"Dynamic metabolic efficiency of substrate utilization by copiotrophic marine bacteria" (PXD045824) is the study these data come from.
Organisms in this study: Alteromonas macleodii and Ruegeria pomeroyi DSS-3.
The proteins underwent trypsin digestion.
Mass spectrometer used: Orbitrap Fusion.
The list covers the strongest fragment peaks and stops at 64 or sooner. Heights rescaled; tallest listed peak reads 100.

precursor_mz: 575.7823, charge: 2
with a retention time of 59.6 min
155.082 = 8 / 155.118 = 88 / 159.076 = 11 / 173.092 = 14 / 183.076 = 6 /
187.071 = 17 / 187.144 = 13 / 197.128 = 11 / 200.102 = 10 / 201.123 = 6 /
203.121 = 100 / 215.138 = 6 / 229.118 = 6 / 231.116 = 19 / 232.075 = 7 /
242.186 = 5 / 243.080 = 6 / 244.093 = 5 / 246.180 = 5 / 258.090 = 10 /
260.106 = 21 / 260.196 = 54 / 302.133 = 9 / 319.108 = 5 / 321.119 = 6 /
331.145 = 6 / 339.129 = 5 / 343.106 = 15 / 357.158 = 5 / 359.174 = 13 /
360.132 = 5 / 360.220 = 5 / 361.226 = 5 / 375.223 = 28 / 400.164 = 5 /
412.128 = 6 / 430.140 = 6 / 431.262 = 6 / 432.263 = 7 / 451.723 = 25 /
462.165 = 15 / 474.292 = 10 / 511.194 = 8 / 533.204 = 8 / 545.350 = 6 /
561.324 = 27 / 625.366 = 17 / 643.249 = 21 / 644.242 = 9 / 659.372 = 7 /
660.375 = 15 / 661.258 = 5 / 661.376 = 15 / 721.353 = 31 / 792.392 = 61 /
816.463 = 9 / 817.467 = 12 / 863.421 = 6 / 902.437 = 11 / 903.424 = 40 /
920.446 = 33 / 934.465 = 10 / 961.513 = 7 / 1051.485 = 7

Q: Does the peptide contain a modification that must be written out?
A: Yes, this peptide has carbamidomethylation on C5.

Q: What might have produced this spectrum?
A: VMQAC[Carbamidomethyl]SVDLK, probability 99%

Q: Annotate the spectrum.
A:
QA internal 200.10
DL-CO internal 201.12
a2 203.12
DL internal 229.12
b2 231.12
AC[Carbamidomethyl] internal 232.08
y2-H2O 242.19
MQ internal 260.11
y2 260.20
SVD internal 302.13
AC[Carbamidomethyl]S internal 319.11
MQA internal 331.15
b3 359.17
QAC[Carbamidomethyl] internal 360.13
y3 375.22
y8-H2O++ 451.72
C[Carbamidomethyl]SVD internal 462.17
y4 474.29
y5 561.32
y6 721.35
y7 792.39
y8-H2O 902.44
y8-NH3 903.42
y8 920.45
y9 1051.49

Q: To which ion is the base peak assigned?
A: The ion observed at m/z 203.121 is a2. It represents the first 2 residues (VM), charge 1+, minus CO.

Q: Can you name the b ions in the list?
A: b2 and b3.

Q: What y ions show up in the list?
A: y2, y3, y4, y5, y6, y7, y8 and y9.